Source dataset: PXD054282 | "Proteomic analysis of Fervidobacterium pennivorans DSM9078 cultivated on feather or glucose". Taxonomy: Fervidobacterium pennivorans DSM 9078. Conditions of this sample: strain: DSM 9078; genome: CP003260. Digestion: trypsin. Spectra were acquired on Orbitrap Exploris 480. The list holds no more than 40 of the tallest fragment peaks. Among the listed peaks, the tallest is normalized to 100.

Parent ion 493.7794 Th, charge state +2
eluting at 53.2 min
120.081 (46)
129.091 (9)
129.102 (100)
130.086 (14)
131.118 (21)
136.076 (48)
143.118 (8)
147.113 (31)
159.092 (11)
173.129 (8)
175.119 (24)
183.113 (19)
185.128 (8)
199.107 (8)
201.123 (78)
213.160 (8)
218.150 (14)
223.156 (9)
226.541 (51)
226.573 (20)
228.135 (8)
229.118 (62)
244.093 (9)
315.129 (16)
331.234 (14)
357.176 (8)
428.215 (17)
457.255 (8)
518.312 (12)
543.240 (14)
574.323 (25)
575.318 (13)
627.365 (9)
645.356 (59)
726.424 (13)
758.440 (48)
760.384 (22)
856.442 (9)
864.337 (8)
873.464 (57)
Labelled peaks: 147.11 y1; 218.15 y2; 331.23 y3; 574.32 y5; 645.36 y6; 758.44 y7; 873.46 y8; 229.12 b2; 129.10 y1-H2O; 130.09 y1-NH3; 856.44 y8-NH3; 201.12 a2; 185.13 int(IA); 244.09 int(NE); 315.13 int(ANE); 357.18 int(NEL); 428.22 int(IANE)
Best match: IDIANELAK
Chance of being right: 99%
Modifications: none
Theoretical neutral mass: 985.5444 Da
Taxon: Fervidobacterium pennivorans
Termini: one end was not made by the enzyme